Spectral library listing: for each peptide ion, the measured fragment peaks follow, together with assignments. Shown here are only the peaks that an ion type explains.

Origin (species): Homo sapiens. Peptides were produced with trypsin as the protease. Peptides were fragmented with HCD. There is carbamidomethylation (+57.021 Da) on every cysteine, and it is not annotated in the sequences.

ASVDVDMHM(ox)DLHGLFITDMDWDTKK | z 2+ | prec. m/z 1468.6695
<peaks>
* 1436.667 ... 100 [precursor-CH4SO++]
* 677.361 ... 57 [y5]
* 376.255 ... 41 [y3]
* 1459.661 ... 40 [precursor-H2O++]
* 923.428 ... 30 [y7]
* 1117.429 ... 22 [b10]
* 1175.541 ... 22 [y19++]
* 1139.500 ... 18 [y9]
* 1569.755 ... 18 [y13]
* 129.102 ... 17 [y1-H2O]
* 1819.906 ... 16 [y15]
* 1367.577 ... 15 [b12]
* 1399.650 ... 14 [y11]
* 1395.617 ... 14 [b24++]
* 491.279 ... 13 [y4]
* 1282.575 ... 13 [y21++]
* 230.150 ... 13 [a3]
* 1707.826 ... 12 [y14 isotope]
* 1230.525 ... 12 [b11]
* 1143.544 ... 11 [y19-CH4SO++]
* 1252.586 ... 11 [y10]
* 855.365 ... 11 [b8]
* 1281.051 ... 10 [b22++]
* 1166.520 ... 10 [y19-H2O++]
* 1250.586 ... 10 [y21-CH4SO++]
* 1038.450 ... 10 [y8]
* 792.387 ... 10 [y6]
* 1706.815 ... 9 [y14]
* 2259.969 ... 8 [b20]
* 275.208 ... 8 [y2]
</peaks>
Confidence in the match: high
Other contenders: ASVDVDM(ox)HMDLHGLFITDMDWDTKK (very low)